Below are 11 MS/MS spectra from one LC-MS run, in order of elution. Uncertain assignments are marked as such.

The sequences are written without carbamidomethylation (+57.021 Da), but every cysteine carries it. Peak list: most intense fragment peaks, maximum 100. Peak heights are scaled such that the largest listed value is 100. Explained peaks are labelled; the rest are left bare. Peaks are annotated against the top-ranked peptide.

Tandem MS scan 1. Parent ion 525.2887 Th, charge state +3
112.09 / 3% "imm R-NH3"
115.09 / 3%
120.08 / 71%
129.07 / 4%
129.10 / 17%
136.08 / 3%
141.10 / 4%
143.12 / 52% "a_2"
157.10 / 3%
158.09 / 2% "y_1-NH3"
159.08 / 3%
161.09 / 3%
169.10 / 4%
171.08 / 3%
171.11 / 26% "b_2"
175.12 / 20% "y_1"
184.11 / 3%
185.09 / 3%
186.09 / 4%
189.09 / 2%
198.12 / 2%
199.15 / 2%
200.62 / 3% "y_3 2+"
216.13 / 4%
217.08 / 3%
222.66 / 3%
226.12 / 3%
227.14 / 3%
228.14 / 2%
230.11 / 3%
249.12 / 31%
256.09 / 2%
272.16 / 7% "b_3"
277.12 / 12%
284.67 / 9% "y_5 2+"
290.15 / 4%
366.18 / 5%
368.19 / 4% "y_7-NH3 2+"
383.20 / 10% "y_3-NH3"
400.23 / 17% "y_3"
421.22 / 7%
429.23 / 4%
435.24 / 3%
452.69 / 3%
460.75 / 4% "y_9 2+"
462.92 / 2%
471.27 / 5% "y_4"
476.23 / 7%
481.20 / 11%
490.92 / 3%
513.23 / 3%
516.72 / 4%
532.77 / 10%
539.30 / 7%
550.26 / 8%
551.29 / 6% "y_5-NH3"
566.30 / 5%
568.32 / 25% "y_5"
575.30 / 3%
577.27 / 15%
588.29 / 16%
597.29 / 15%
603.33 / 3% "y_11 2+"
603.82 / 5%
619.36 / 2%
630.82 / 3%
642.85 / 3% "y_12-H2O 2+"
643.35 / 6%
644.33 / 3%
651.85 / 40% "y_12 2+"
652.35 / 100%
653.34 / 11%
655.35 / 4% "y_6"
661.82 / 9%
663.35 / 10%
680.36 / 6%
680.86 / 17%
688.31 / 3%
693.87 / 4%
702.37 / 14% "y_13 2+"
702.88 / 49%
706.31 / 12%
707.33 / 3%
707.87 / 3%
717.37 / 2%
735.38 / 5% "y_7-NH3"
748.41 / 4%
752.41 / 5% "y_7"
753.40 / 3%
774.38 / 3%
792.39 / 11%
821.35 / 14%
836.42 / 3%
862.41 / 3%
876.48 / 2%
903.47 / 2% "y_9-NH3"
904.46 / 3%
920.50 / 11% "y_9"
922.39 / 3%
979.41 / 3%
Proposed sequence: GITPERPAPSPAPQR
Estimated probability: 0.99
Calculated monoisotopic mass: 1572.8372 Da
Precursor mass error: +4.5 ppm
Bonds covered: 10 of 14
Precursor neutral mass: 1572.844 Da

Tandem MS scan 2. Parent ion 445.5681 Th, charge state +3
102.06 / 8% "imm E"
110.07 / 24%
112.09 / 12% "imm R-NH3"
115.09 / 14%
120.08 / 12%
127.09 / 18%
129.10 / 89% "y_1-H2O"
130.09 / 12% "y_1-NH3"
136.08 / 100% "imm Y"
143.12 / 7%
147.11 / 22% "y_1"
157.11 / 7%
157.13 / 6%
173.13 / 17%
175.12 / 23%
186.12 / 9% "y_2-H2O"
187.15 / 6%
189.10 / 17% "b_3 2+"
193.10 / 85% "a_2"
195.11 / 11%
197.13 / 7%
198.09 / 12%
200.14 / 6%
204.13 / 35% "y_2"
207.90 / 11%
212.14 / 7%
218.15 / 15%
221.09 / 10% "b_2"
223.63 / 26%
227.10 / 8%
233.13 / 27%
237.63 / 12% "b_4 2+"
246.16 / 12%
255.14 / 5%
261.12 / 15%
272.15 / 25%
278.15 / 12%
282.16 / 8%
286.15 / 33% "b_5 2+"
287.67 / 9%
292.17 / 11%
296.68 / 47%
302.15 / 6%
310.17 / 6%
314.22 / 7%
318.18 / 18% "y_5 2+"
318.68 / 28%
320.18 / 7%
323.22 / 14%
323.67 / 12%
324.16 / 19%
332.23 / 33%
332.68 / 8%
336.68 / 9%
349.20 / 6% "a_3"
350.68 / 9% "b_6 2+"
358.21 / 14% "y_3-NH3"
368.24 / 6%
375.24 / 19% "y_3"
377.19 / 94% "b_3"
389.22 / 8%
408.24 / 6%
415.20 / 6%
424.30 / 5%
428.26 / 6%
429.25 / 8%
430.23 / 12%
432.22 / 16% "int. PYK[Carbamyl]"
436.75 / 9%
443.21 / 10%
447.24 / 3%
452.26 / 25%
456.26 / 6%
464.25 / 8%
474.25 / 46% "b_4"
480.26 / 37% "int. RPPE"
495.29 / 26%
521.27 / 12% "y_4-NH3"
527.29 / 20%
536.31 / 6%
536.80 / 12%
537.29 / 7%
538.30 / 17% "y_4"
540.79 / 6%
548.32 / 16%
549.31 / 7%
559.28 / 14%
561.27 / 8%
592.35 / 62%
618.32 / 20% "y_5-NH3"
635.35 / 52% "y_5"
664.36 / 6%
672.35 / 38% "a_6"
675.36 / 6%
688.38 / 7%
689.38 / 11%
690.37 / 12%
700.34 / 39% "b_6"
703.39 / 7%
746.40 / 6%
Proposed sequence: GYRPPEPYK[Carbamyl]GK
Estimated probability: 0.90
Calculated monoisotopic mass: 1333.6779 Da
Precursor mass error: +3.4 ppm
Bonds covered: 9 of 10
Precursor neutral mass: 1333.682 Da

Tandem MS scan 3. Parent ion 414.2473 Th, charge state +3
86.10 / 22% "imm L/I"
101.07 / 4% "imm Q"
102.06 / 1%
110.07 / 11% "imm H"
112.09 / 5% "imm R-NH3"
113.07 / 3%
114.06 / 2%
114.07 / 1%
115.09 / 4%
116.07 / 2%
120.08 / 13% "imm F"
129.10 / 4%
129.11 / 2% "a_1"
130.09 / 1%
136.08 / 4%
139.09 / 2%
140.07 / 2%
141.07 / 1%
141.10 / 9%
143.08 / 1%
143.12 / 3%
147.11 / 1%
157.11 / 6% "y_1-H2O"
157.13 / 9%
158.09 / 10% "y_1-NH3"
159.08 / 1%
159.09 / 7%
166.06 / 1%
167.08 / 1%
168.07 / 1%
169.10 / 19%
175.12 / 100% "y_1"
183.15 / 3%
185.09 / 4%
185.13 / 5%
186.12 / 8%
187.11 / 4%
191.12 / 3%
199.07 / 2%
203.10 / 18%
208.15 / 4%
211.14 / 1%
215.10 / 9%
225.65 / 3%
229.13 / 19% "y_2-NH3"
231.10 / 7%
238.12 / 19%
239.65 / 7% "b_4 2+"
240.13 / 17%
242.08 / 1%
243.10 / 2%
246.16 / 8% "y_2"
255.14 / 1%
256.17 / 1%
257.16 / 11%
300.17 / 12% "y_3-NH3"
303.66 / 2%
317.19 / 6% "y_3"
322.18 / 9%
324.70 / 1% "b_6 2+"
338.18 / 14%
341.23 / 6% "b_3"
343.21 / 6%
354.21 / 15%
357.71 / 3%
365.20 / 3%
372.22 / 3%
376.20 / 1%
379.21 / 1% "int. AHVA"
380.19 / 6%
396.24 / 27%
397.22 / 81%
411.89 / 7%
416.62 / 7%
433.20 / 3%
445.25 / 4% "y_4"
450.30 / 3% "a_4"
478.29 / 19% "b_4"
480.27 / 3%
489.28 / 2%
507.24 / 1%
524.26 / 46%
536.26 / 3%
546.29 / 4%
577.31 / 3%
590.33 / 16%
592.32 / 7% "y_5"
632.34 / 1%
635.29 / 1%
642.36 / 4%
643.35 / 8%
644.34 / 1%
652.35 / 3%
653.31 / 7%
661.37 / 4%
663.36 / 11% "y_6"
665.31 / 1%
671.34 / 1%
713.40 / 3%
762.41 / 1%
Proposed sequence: RIAHVAFQAAR picked at isotope +1
Estimated probability: 0.90
Calculated monoisotopic mass: 1238.6996 Da
Bonds covered: 8 of 10
Precursor neutral mass: 1239.720 Da (M+1 peak)

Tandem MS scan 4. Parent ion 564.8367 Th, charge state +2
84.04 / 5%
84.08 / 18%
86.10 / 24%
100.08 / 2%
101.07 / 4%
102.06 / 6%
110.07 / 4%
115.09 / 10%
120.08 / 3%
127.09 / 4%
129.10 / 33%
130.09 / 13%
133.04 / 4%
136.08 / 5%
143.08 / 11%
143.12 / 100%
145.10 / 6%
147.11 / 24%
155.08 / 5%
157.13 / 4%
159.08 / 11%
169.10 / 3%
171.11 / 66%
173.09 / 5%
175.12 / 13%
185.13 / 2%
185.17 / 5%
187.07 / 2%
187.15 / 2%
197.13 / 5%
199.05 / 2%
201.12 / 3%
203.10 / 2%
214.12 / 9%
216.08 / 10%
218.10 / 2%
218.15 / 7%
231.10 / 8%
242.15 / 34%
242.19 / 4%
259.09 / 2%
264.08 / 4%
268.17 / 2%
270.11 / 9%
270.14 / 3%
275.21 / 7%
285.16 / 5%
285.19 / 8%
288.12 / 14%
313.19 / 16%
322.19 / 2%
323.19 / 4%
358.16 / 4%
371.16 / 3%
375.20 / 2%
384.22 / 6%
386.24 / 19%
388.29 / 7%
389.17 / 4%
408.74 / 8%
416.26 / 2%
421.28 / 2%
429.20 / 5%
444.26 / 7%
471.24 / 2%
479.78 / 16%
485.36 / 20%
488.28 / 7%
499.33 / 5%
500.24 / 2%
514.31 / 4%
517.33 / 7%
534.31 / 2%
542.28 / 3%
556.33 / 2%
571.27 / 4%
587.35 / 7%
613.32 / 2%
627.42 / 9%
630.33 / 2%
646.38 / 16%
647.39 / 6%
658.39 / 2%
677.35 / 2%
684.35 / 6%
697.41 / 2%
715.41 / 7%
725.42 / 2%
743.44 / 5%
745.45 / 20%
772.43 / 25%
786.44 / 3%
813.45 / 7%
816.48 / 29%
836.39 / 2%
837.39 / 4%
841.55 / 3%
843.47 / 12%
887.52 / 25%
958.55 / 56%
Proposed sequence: no confident match
Precursor neutral mass: 1127.659 Da

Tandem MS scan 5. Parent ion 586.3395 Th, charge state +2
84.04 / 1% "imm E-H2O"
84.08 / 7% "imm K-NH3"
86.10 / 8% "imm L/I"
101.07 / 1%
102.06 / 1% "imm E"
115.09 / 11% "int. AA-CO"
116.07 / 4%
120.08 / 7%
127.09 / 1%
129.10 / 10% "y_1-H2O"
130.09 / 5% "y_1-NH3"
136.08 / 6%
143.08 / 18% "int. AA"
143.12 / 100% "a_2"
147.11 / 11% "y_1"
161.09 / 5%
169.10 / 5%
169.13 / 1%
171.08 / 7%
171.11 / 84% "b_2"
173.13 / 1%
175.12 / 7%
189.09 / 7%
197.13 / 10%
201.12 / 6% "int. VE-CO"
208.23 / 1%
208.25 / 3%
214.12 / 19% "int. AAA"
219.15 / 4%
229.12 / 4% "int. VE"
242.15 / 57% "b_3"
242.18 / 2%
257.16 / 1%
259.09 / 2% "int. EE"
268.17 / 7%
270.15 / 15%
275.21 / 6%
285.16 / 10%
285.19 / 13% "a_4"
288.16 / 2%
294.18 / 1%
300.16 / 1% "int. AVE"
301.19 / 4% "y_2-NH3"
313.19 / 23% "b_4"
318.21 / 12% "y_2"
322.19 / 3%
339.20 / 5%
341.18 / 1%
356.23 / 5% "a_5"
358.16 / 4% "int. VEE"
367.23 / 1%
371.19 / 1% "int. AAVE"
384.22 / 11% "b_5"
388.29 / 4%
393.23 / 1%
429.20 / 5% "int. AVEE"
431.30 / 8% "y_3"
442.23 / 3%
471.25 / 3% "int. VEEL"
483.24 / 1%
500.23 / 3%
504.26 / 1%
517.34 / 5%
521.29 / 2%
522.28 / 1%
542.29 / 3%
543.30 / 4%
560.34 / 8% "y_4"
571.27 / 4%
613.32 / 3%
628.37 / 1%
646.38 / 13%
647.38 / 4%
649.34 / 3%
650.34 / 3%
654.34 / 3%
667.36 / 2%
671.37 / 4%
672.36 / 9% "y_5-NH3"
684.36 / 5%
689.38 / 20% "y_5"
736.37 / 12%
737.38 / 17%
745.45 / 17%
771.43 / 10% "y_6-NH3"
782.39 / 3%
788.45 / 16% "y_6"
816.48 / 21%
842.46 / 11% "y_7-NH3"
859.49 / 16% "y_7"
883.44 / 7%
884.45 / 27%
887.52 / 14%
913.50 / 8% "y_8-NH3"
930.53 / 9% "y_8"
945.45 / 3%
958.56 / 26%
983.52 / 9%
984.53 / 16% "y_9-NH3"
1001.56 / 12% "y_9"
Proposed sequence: AVAAAVEELK[Carbamyl]K
Estimated probability: 0.90
Calculated monoisotopic mass: 1170.6608 Da
Precursor mass error: +3.1 ppm
Bonds covered: 9 of 10
Precursor neutral mass: 1170.664 Da

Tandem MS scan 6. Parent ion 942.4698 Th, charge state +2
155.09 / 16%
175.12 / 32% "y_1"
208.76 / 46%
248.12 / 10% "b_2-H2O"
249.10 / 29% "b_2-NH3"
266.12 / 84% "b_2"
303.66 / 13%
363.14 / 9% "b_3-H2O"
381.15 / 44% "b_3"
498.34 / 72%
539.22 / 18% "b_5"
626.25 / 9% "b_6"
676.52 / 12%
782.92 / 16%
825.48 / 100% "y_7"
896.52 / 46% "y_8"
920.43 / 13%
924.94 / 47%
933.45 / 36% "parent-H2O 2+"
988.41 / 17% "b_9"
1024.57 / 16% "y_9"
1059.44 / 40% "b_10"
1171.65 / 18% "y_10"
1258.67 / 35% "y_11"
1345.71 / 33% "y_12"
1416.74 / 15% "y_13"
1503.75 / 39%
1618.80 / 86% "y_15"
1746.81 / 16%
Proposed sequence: HQDSASSFQAPTE[Methyl]PIVR
Estimated probability: 0.45
Other contenders: HQDSASSFQAPTEPIVR[Methyl] (0.15)
Precursor neutral mass: 1882.925 Da

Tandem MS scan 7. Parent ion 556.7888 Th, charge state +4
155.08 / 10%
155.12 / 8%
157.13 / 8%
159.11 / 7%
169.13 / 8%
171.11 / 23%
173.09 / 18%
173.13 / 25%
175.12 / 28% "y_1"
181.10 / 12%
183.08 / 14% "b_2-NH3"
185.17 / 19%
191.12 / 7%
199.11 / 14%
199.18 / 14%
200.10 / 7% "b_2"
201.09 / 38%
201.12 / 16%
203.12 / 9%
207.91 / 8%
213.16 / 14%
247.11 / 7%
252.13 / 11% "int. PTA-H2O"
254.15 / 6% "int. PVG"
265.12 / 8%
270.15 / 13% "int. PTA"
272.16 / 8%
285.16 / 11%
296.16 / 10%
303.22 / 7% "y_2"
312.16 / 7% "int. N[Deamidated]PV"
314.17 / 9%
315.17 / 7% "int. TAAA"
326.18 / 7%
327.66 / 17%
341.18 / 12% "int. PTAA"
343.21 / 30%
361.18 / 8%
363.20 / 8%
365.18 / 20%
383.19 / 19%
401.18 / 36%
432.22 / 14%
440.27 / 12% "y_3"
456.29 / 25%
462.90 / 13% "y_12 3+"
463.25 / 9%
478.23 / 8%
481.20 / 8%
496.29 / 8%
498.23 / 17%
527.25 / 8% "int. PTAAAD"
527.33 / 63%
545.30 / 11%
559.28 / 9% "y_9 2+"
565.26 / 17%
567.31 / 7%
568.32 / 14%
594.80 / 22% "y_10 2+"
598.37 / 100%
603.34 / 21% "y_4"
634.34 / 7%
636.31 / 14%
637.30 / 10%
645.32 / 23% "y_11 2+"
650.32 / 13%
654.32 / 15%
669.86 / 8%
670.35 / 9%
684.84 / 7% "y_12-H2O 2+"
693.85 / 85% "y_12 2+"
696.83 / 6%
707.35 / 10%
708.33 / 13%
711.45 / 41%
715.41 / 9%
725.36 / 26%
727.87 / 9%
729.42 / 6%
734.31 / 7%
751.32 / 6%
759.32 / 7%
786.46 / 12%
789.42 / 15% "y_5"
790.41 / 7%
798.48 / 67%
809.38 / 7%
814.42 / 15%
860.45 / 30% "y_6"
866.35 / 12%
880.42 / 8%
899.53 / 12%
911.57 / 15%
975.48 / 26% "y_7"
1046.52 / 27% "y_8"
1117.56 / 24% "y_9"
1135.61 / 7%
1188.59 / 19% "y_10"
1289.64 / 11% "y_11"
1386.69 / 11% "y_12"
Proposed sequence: QAGN[Deamidated]PVGVLPTAAADAWYHKR picked at isotope +1
Estimated probability: 0.50
Other contenders: Q[Deamidated]AGNPVGVLPTAAADAWYHKR picked at isotope +1 (0.40)
Precursor neutral mass: 2223.126 Da (M+1 peak)

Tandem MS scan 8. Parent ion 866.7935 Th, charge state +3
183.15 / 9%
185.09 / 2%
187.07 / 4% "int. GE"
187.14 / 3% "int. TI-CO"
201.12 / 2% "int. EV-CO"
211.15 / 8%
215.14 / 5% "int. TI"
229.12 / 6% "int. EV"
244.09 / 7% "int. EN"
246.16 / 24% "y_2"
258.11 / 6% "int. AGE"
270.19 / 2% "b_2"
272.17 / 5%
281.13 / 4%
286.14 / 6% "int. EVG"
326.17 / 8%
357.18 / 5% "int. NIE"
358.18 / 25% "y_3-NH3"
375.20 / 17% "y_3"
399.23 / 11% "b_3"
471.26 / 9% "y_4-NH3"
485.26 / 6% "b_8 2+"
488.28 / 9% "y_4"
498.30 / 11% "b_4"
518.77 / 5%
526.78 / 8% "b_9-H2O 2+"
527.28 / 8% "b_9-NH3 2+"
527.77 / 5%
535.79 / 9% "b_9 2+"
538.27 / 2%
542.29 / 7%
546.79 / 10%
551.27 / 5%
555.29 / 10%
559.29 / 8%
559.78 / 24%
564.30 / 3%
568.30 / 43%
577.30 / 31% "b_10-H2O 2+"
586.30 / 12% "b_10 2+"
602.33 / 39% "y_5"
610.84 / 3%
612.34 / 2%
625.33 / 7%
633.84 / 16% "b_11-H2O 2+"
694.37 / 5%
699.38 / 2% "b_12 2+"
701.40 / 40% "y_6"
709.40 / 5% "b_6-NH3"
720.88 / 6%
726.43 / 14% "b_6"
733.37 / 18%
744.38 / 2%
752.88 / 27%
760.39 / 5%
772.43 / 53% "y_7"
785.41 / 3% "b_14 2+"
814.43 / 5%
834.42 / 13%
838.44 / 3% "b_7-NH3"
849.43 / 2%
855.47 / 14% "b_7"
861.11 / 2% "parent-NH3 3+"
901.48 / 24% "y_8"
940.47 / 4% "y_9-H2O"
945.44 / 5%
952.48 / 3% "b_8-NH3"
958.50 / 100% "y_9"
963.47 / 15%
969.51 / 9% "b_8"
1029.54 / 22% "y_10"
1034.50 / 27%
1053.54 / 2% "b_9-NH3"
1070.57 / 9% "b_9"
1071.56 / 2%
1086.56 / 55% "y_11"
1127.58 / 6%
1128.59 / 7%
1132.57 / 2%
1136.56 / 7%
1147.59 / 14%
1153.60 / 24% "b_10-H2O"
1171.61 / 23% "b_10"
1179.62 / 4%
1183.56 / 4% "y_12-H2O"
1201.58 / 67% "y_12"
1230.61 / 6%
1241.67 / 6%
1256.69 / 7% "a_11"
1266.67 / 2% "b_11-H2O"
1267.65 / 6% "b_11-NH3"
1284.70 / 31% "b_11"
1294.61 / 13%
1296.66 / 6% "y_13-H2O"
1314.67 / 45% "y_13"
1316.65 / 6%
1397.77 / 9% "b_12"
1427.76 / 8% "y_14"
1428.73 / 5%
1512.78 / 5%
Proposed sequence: RIEVGK[Carbamyl]ENTTIIDGAGEAVNIEAR
Estimated probability: 0.90
Calculated monoisotopic mass: 2597.3409 Da
Precursor mass error: +6.8 ppm
Bonds covered: 20 of 23
Precursor neutral mass: 2597.359 Da

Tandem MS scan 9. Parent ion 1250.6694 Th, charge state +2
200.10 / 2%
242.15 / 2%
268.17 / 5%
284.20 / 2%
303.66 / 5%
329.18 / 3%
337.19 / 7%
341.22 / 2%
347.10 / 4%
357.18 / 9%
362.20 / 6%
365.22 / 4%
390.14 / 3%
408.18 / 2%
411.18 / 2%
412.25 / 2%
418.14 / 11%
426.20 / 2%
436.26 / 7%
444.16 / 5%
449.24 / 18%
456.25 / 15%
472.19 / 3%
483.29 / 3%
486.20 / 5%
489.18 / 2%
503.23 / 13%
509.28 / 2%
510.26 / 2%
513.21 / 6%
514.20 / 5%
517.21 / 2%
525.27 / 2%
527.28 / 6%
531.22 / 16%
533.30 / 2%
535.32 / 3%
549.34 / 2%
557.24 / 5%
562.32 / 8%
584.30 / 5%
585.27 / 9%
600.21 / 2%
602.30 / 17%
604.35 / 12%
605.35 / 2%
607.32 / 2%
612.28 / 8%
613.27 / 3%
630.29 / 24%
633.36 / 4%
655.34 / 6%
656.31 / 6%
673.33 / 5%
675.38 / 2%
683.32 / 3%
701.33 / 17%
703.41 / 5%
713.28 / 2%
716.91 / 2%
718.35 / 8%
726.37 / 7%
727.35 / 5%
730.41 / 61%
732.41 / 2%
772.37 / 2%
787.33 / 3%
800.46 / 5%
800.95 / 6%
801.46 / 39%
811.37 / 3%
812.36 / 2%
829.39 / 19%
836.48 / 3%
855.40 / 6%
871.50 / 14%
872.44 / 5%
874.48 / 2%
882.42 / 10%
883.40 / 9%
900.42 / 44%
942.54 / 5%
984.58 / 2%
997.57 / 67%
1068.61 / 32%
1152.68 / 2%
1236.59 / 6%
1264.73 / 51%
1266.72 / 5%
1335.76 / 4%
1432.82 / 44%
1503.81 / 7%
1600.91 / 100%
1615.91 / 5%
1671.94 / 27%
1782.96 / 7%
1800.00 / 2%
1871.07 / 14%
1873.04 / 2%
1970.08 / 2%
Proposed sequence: unknown
Precursor neutral mass: 2499.324 Da

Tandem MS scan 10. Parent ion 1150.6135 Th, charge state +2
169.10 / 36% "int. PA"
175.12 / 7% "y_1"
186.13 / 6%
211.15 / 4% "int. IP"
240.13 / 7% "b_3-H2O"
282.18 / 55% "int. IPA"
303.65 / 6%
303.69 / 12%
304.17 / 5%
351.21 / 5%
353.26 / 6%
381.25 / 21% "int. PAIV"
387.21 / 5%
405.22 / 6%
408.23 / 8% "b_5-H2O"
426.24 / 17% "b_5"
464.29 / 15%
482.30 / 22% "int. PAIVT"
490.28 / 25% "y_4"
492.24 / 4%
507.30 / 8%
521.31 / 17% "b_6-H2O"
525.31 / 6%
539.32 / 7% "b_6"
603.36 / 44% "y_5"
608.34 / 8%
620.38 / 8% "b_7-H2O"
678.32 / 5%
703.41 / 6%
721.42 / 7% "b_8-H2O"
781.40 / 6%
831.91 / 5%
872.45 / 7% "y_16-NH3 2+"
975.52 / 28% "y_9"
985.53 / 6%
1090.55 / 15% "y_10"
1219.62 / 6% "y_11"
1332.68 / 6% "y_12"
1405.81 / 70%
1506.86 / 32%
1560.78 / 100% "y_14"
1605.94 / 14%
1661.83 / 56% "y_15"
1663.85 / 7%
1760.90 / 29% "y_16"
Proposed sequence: GSIPAIVTPMLEDGSLDLPAFR picked at isotope +1
Estimated probability: 0.99
Calculated monoisotopic mass: 2298.1930 Da
Bonds covered: 11 of 21
Precursor neutral mass: 2299.212 Da (M+1 peak)

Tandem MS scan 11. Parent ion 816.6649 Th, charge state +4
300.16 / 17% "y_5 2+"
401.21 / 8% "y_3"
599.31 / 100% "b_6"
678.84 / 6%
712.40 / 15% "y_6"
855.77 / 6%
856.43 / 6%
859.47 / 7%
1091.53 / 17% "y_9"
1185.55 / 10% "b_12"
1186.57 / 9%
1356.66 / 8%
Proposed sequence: LALEGDTGELGEVAIMSLADALDTYIPTPER picked at isotope +3
Estimated probability: 0.60
Precursor neutral mass: 3262.630 Da (M+3 peak)

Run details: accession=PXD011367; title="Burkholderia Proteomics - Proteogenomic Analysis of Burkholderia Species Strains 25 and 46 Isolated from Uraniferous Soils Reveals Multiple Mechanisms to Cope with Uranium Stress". Sample: Burkholderia sp. H5.7(2011). Conditions of this sample: strain: SRS-46; genome: SAMN08567954; material: cells; treatment: untreated (no uranium); dose: 0 µM uranium; time: 1 day; medium: 4 M medium with 0.04% yeast extract. Proteins were proteolysed with trypsin. Spectra were acquired on Q Exactive.